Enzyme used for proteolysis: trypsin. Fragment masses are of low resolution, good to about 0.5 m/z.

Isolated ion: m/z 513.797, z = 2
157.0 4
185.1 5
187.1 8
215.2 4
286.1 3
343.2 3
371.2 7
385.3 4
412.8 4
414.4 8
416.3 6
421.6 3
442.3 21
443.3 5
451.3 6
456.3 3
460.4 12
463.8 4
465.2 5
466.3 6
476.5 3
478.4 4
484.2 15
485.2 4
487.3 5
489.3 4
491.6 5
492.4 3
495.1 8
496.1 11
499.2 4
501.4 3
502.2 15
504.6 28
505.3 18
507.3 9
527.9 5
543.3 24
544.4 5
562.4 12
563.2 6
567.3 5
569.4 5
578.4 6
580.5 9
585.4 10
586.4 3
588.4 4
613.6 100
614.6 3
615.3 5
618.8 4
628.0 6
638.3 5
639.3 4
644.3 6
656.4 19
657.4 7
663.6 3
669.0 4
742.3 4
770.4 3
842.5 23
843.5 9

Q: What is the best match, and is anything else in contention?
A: ALGELTPVAR (99%)

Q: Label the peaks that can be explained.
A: y4 = 442.3; y5 = 543.3; y6 = 656.4; y8 = 842.5; b2 = 185.1; b4 = 371.2; b5 = 484.2; b6 = 585.4; b5-H2O = 466.3; b6-H2O = 567.3; a4 = 343.2; prec-H2O++ = 504.6; y4 iso1 = 443.3; b5 iso1 = 485.2; y5 iso1 = 544.4; b6 iso1 = 586.4; y6 iso1 = 657.4; y8 iso1 = 843.5